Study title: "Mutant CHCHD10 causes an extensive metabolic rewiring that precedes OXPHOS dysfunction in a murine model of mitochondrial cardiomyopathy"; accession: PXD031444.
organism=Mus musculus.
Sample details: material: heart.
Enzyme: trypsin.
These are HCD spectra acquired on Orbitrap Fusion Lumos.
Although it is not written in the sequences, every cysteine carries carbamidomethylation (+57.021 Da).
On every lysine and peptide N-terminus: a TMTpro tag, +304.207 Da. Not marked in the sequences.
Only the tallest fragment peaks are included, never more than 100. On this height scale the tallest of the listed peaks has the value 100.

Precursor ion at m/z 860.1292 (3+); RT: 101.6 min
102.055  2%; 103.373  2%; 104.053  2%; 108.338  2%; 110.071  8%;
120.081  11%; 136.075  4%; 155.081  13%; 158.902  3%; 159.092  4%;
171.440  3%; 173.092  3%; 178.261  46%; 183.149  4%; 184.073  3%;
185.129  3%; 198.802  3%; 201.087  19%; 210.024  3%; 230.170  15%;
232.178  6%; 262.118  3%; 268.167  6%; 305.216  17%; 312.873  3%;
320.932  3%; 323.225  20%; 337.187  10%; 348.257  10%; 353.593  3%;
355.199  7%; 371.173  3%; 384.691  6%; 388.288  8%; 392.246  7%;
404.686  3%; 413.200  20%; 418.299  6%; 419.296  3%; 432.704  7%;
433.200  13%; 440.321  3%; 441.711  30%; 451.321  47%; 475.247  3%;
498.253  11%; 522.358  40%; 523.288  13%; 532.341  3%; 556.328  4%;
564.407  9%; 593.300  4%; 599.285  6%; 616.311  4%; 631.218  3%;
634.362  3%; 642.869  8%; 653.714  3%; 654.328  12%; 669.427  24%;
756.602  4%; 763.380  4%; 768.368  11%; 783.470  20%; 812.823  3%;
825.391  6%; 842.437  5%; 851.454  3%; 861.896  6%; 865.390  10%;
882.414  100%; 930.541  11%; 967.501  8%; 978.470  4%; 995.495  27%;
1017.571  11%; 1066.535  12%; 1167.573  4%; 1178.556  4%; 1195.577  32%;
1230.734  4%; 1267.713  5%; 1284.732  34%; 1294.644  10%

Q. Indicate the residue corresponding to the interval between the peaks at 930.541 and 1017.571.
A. Between the peaks lies a gap of 87.030, matching serine (S), for which the residue mass is 87.032.

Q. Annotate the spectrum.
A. [(451.321, "y1 +K"), (522.358, "y2 +A"), (669.427, "y3 +F"), (783.470, "y4 +N"), (930.541, "y5 +F"), (1017.571, "y6 +S"), (1284.732, "y9 +PGL"), (642.869, "y9++"), (392.246, "b1 +S"), (523.288, "b2 +M"), (654.328, "b3 +M"), (768.368, "b4 +N"), (825.391, "b5 +G"), (882.414, "b6 +G"), (995.495, "b7 +L"), (1066.535, "b8 +A"), (1195.577, "b9 +E"), (1294.644, "b10 +V"), (1267.713, "y9-NH3"), (865.390, "b6-NH3"), (978.470, "b7-NH3"), (1178.556, "b9-NH3"), (967.501, "a7"), (155.081, "int PG"), (173.092, "int AE-CO"), (185.129, "int LA"), (201.087, "int AE"), (262.118, "int FN"), (268.167, "int PGL"), (355.199, "int PGLS"), (616.311, "int PGLSFN"), (102.055, "imm(E)"), (104.053, "imm(M)"), (120.081, "imm(F)"), (305.216, "intact tag")]

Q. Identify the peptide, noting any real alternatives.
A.
#1 SMMNGGLAEVPGLSFNFAK: 0.99